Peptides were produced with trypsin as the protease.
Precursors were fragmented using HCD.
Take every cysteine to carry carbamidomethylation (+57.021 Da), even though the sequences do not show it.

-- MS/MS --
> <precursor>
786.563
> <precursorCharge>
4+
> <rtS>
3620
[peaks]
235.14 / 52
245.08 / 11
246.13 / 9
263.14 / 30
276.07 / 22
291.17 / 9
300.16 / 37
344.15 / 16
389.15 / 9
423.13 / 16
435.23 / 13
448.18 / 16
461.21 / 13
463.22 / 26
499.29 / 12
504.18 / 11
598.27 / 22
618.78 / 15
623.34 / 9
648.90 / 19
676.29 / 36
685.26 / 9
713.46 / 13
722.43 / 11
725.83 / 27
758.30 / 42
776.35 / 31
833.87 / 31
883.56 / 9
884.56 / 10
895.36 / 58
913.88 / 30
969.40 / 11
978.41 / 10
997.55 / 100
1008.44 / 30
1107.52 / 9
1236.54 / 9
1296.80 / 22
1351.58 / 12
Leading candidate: YVFDCLDDCECDTVDEVIHCHNGDR
Confidence: firm
Modifications: only the fixed ones
Calculated mass: 3142.2161 Da
Bonds covered: 15 of 24
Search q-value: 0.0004
Peaks accounted for: 461.21 -> y(4); 598.27 -> y(5); 758.30 -> y(6); 895.36 -> y(7); 448.18 -> y(7) 2+; 1008.44 -> y(8); 1107.52 -> y(9); 1236.54 -> y(10); 618.78 -> y(10) 2+; 1351.58 -> y(11); 676.29 -> y(11) 2+; 725.83 -> y(12) 2+; 776.35 -> y(13) 2+; 833.87 -> y(14) 2+; 913.88 -> y(15) 2+; 978.41 -> y(16) 2+; 263.14 -> b(2); 685.26 -> b(5); 969.40 -> y(16)-H2O 2+; 235.14 -> a(2); 245.08 -> int(DE); 276.07 -> int(DC); 344.15 -> int(LDD); 389.15 -> int(DCL); 423.13 -> int(FDC); 504.18 -> int(DCLD)